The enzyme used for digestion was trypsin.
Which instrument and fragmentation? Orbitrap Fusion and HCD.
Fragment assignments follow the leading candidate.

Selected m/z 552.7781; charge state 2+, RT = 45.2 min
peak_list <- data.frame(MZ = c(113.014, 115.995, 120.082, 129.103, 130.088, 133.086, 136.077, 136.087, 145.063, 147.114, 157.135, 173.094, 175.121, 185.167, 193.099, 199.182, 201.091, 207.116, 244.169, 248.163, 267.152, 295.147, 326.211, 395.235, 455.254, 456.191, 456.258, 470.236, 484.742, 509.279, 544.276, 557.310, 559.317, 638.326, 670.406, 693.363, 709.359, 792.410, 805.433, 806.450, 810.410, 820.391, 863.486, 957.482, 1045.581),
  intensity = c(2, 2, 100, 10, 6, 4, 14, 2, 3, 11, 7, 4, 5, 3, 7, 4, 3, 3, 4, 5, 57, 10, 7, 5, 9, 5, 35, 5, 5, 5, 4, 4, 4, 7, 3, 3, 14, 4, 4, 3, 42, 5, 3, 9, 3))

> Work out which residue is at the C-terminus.
K, lysine.

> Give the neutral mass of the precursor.
M = (m/z − 1.00728) × 2 = 1103.542 Da.

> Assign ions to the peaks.
120.082 (immonium F); 129.103 (y1-H2O); 130.088 (y1-NH3); 147.114 (y1); 173.094 (int TA); 201.091 (int AE); 248.163 (y2); 267.152 (a2); 295.147 (b2); 395.235 (y3); 470.236 (y8-H2O 2+); 509.279 (y4); 638.326 (y5); 709.359 (y6); 792.410 (y7-H2O); 810.410 (y7); 957.482 (y8)

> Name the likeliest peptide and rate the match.
FFTAENFTK
Certainty: near certain

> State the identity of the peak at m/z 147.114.
mz=147.114; ion=y1; description=the last residue (K), charge 1+

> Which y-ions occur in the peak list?
y1, y2, y3, y4, y5, y6, y7 and y8.

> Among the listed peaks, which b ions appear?
b2.